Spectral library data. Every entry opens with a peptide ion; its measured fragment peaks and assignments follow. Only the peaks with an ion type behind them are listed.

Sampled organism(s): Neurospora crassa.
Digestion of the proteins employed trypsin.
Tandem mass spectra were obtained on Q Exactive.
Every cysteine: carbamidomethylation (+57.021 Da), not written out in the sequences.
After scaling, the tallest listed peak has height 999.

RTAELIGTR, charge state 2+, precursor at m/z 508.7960
112.087 261 imm R-17
157.108 182 y1-18
158.092 375 y1-17
175.119 999 y1
241.130 113 b2-17
259.140 146 y2-17
316.161 180 y3-17
333.188 133 y3
441.209 92 b4-17
458.234 216 b4
499.790 220 precursor-18(2+)
500.284 928 precursor-17(2+)
554.291 130 b5-17
559.355 240 y5
571.317 307 b5
656.410 204 a6
684.402 184 b6
741.425 211 b7
759.433 244 y7
824.456 80 b8-18
842.468 120 b8
860.483 400 y8
Match confidence: high, 99%

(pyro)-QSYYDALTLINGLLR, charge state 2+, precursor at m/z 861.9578
136.076 999 imm Y
157.133 28 internal AL-28
171.113 24 internal GL
175.119 151 y1
185.128 26 internal AL
187.071 24 internal DA
187.144 25 internal LT-28
197.128 31 internal LT-18
199.181 30 internal LI-28
215.138 47 internal LT
227.175 21 internal LI
228.135 27 internal IN
251.102 28 internal SY
271.177 43 y2-17
279.097 113 internal YD
285.155 39 internal ING
286.176 20 internal ALT
288.202 56 y2
299.138 48 internal YY-28
327.134 29 internal YY
334.139 34 a3
344.123 55 b3-18
350.135 85 internal YDA
362.134 58 b3
442.161 161 internal YYD
458.308 84 y4
497.203 91 a4
525.198 142 b4
555.324 25 y5-17
572.353 209 y5
622.210 24 b5-18
640.225 273 b5
685.435 264 y6
693.247 26 b6-18
711.262 93 b6
798.519 198 y7
882.541 24 y8-17
899.567 438 y8
907.376 26 b8-18
1012.651 201 y9
1083.689 103 y10
1198.714 73 y11
Match confidence: high, 99%

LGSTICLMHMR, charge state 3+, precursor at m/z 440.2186
104.053 443 imm M
110.072 398 imm H
143.118 236 a2
171.112 241 b2
175.119 866 y1
258.144 205 b3
306.160 205 y2
424.190 223 y6(2+)
443.218 353 y3
574.257 577 y4
687.341 436 y5
847.371 999 y6
960.452 193 y7
Match confidence: high, 99%